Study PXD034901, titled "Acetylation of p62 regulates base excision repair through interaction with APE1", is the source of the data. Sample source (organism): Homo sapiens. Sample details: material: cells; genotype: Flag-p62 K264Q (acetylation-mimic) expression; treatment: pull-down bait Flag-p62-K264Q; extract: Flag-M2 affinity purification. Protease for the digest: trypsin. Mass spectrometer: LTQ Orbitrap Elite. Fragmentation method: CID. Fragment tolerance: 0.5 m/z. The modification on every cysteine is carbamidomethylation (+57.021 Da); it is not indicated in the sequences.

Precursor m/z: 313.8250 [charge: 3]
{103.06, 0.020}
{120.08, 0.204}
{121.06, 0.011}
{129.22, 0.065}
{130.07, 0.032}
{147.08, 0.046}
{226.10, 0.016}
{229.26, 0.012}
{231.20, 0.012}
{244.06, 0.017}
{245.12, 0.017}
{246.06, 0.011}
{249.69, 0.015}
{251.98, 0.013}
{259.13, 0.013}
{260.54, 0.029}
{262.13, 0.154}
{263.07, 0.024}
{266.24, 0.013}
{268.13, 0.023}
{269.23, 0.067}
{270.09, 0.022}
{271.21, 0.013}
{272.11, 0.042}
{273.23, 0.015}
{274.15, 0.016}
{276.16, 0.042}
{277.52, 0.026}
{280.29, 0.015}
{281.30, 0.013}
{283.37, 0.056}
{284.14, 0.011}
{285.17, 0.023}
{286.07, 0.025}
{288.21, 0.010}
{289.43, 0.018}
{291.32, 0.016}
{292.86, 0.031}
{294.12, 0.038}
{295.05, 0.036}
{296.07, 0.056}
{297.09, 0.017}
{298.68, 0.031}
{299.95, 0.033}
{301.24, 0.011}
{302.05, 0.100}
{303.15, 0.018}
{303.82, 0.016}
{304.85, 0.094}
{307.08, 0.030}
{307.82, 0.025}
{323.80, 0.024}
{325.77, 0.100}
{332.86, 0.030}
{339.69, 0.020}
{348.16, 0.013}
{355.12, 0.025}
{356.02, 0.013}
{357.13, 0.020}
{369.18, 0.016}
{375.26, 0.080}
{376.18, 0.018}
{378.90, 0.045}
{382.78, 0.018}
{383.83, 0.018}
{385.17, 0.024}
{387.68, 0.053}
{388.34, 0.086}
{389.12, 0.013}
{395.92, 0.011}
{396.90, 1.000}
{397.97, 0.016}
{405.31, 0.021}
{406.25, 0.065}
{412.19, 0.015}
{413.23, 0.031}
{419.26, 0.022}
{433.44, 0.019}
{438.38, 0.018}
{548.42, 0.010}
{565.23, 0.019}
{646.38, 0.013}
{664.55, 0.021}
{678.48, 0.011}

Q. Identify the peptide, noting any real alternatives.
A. FKECLDK
Certainty: very high, 98%
Close rivals: none close

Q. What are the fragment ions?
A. 396.90 -> y6²⁺, 120.08 -> imm(F), 262.13 -> y2, 375.26 -> y3, 147.08 -> y1, 276.16 -> b2, 332.86 -> y5²⁺, 268.13 -> y4²⁺, 405.31 -> b3, 376.18 -> y3 M+1

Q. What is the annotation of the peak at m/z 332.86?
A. The peak at m/z 332.86 comes from y5²⁺, that is, the last 5 residues (ECLDK), charge 2+.

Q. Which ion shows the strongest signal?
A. You are looking at y6²⁺ at m/z 396.90, which corresponds to the last 6 residues (KECLDK), charge 2+.

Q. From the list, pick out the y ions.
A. y1, y2, y3, y4, y5 and y6.

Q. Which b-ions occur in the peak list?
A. b2 and b3.